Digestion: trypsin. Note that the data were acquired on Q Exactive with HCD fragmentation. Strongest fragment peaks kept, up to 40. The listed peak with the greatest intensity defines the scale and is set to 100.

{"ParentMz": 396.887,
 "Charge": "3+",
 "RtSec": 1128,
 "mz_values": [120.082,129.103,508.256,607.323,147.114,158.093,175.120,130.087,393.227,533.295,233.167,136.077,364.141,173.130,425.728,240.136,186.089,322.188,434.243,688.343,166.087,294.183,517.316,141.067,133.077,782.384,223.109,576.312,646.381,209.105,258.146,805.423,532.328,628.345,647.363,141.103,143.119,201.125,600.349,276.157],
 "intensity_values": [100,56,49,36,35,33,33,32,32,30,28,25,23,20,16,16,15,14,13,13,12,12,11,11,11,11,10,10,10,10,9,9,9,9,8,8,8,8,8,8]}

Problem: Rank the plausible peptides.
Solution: (pyro)-QKREEQLFK
Reliability: secure
Next best: none found

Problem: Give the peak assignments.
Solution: y1 (147.11); y2 (294.18); b2 (240.14); b6 (782.38); y1-H2O (129.10); y1-NH3 (130.09); y4-H2O (517.32); b2-NH3 (223.11); b4-NH3 (508.26); F immonium (120.08)

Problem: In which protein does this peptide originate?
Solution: Importin subunit alpha-5 (KPNA1, P52294), residues 38 to 46; the same sequence is also encoded elsewhere (other genes: 1).

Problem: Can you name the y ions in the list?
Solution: y1 and y2.